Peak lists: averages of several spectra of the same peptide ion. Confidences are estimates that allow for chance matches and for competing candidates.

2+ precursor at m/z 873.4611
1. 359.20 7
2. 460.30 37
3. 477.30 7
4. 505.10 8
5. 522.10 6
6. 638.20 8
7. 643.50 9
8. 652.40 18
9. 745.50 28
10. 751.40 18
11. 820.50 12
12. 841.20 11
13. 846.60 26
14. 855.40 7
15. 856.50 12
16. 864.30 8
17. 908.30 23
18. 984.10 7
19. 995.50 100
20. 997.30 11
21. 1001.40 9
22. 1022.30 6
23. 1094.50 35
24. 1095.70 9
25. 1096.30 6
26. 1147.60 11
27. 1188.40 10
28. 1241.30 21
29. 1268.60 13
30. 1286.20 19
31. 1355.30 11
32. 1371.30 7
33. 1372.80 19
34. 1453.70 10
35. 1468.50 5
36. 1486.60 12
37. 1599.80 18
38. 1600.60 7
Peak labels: 460.30 -> y4+, 745.50 -> y6+ +WV, 908.30 -> y7+ +Y, 995.50 -> y8+ +S, 1094.50 -> y9+ +V, 505.10 -> b4+, 652.40 -> b5+ +F, 751.40 -> b6+ +V, 1001.40 -> b8+ +SY, 1486.60 -> b12+, 1599.80 -> b13+ +I, 820.50 -> b7-H2O+, 1268.60 -> b10-H2O+, 1468.50 -> b12-H2O+, 477.30 -> a4+, 864.30 -> p-H2O++, 1095.70 -> y9+ isotope
Likeliest peptide: LDEFFVSYWVSLIK
Confidence in the match: 0.99
Modifications: none
Chemical formula: C87H124N16O22
Residues the ladder does not order: L1-F4, W9-V10, S11-L12

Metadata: The sample material stems from Schizosaccharomyces pombe. Spectra were acquired by CID fragmentation. Fragments were measured at unit resolution, so match them within 0.5 m/z.